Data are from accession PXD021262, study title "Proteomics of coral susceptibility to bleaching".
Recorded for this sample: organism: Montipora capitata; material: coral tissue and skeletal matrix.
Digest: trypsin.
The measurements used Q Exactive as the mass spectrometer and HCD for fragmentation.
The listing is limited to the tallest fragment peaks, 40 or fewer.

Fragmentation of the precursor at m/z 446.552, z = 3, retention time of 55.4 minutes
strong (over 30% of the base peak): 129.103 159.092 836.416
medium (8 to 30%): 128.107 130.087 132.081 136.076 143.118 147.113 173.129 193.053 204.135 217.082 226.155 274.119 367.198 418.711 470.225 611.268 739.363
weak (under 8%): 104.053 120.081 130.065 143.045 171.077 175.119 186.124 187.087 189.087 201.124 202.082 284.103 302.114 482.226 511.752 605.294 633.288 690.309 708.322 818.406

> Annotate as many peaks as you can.
y1-H2O (129.103), y1-NH3 (130.087), immonium Y (136.076), y1 (147.113), immonium W (159.092), a2 (173.129), y2-H2O (186.124), int TD-CO (189.087), b2 (201.124), y2 (204.135), int TD (217.082), int PK (226.155), int DW-CO (274.119), int DW (302.114), y3 (367.198), y7^2 (418.711), int PKED (470.225), y4 (482.226), y8^2 (511.752), y5 (611.268), int PKEDY (633.288), int PKEDYG (690.309), y6 (739.363), y7-H2O (818.406), y7 (836.416)

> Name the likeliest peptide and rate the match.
{"VTDWPKEDYGK": "99%"}

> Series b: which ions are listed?
b2.

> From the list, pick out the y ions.
y1, y2, y3, y4, y5, y6, y7 and y8.

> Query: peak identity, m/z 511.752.
The m/z 511.752 peak is y8^2, meaning the last 8 residues (WPKEDYGK), charge 2+.

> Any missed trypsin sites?
1 altogether: after K6.